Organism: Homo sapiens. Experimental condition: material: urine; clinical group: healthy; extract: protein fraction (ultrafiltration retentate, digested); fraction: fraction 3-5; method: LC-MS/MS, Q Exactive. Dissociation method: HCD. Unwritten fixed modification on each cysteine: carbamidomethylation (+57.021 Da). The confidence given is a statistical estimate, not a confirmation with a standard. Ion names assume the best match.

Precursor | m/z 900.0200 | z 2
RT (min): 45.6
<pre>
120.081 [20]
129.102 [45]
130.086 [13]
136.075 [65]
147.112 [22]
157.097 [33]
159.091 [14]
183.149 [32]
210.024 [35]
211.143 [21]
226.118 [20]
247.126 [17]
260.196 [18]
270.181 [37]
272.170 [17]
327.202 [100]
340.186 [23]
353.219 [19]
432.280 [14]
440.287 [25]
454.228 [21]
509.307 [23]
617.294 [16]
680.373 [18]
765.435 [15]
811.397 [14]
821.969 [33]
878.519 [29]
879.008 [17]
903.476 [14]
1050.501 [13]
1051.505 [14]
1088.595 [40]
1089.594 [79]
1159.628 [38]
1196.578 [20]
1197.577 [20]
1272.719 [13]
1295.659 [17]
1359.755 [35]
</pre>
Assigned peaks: y1 = 147.112, y2 = 260.196, y4 = 432.280, y8 = 903.476, y10 = 1088.595, y11 = 1159.628, y12 = 1272.719, y13 = 1359.755, y13²⁺ = 680.373, y15²⁺ = 765.435, y16²⁺ = 821.969, b1 = 157.097, b2 = 270.181, b3 = 327.202, b4 = 440.287, y1-NH3 = 130.086, b5-H2O = 509.307, a1 = 129.102
Proposed sequence: [+43.0058]-LLGLSLAGKDQVETALK
How sure: 0.99
Other candidates: none found
PTMs: carbamylation on the N-terminus
Monoisotopic mass: 1798.0200 Da
Cleavages seen: 11 of 16
Protein match: Lymphatic vessel endothelial hyaluronic acid receptor 1 (LYVE1, Q9Y5Y7)
Position in protein: 63-79
Taxon: Homo sapiens
Measured neutral mass: 1798.025 Da
Residues the ladder does not order: G8-K9, D10-E13, T14-A15